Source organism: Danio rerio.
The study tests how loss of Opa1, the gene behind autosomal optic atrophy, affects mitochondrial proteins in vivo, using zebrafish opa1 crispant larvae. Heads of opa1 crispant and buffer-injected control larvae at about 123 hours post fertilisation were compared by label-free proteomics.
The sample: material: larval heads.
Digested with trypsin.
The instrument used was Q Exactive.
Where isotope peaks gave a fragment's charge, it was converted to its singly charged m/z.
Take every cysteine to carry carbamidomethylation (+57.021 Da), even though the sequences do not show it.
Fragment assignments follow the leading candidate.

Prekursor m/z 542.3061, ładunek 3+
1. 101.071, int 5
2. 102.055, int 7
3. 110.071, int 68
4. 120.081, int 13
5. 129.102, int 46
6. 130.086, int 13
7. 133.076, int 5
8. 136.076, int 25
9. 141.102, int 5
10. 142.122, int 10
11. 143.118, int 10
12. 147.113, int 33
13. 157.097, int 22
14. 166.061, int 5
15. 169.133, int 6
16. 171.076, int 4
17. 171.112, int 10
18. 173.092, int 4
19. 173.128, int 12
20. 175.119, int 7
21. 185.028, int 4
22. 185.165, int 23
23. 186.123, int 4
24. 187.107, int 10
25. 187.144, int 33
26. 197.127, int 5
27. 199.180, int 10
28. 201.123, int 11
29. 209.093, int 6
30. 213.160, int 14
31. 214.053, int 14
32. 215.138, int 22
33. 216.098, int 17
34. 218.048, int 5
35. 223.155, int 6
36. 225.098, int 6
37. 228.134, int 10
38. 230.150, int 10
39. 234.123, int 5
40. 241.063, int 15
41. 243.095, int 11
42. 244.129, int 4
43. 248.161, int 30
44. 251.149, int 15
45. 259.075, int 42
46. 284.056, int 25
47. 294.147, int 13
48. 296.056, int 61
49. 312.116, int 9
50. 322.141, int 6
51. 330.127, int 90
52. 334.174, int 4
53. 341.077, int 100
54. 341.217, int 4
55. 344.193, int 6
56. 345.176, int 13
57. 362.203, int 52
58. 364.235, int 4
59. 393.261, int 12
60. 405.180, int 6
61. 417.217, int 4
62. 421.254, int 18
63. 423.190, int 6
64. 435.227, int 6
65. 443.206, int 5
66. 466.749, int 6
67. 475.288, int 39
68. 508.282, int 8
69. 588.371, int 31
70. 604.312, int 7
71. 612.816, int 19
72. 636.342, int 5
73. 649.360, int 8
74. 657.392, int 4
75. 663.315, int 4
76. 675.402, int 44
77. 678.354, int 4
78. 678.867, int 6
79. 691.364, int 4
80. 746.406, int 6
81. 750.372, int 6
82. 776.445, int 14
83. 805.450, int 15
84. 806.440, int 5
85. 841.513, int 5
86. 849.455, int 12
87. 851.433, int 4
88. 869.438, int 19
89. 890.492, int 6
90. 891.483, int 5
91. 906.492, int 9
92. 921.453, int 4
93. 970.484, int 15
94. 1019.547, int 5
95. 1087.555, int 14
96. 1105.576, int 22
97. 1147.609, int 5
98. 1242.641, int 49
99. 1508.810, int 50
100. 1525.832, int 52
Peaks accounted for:
147.113 → y1
248.161 → y2
362.203 → y3
475.288 → y4
588.371 → y5
675.402 → y6
776.445 → y7
890.492 → y8
1105.576 → y10
1242.641 → y11
1525.832 → y14
157.097 → b2
849.455 → b8
130.086 → y1-NH3
230.150 → y2-H2O
344.193 → y3-H2O
345.176 → y3-NH3
173.092 → y3-NH3²⁺
657.392 → y6-H2O
612.816 → y11-H2O²⁺
1508.810 → y14-NH3
466.749 → b9-H2O²⁺
129.102 → a2
143.118 → int(GL-CO)
171.112 → int(GL)
173.128 → int(SL-CO)
201.123 → int(SL)
216.098 → int(SQ)
223.155 → int(LH-CO)
225.098 → int(HS)
228.134 → int(IN)
251.149 → int(LH)
341.217 → int(LIN)
364.235 → int(LLH)
421.254 → int(GLLH)
101.071 → imm Q
110.071 → imm H
Peptide: VGLLHSQNTSLINTK
Confidence in the match: 0.50
Other contenders: VGLLHSQNTSLLNTK (0.50)
Mass alone cannot separate the I and L versions.
Observed mass: 1623.896 Da